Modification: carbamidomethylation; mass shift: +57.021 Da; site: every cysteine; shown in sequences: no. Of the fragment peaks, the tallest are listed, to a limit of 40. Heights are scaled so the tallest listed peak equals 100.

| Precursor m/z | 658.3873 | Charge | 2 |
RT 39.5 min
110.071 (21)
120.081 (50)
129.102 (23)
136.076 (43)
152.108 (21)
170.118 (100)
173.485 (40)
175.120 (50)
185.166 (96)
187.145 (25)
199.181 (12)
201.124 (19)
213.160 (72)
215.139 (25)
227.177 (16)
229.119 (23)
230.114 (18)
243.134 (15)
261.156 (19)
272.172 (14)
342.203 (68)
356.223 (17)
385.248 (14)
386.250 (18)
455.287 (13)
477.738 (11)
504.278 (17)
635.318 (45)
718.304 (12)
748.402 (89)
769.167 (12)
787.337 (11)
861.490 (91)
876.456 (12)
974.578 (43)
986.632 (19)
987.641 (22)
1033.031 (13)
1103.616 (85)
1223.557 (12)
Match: IVEILLMK[+86.0368]DR, high, 90%
Chemical formula: C59H106N14O17S
Calculated monoisotopic mass: 1314.7581 Da
Precursor mass error: +1.5 ppm
Matched intensity: 59%
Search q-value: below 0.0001
Observed mass: 1314.760 Da
Order taken from the database: I1-V2, K8-D9
Explained peaks: {"185.166": "a2+", "861.490": "y6+", "748.402": "y5+", "1103.616": "y8+", "213.160": "b2+", "342.203": "b3+", "175.120": "y1+", "635.318": "y4+", "974.578": "y7+", "215.139": "int(EI-CO)", "229.119": "int(VE)", "201.124": "int(VE-CO)", "504.278": "y3+", "227.177": "int(IL)", "243.134": "int(EI)", "455.287": "b4+", "199.181": "int(IL-CO)"}

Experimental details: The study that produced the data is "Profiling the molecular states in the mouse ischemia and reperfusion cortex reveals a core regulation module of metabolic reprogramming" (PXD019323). The sample was sourced from Mus musculus. Digestion: trypsin. Spectra from Q Exactive Plus, fragmentation method HCD.